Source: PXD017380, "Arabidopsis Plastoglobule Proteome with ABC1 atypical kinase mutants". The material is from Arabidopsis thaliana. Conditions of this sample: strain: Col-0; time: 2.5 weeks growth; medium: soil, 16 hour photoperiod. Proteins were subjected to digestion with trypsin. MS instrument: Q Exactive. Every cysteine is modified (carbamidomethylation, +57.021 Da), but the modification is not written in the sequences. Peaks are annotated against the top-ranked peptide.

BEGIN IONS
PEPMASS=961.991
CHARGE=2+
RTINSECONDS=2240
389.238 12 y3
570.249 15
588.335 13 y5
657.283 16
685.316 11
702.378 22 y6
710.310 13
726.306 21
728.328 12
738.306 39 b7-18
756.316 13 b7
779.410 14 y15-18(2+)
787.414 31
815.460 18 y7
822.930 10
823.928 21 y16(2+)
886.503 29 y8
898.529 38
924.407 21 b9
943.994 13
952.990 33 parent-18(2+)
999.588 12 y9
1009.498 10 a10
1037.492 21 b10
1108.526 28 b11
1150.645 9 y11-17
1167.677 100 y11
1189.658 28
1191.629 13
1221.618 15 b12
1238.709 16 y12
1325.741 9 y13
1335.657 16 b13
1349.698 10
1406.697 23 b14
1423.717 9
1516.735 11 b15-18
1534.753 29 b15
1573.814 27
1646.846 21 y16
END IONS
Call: LYAPESAPALALNAQIEK and an aluminium ion in place of three protons (+23.958 Da), position not fixed by the fragments, probability 0.90
Neutral mass: 1921.967 Da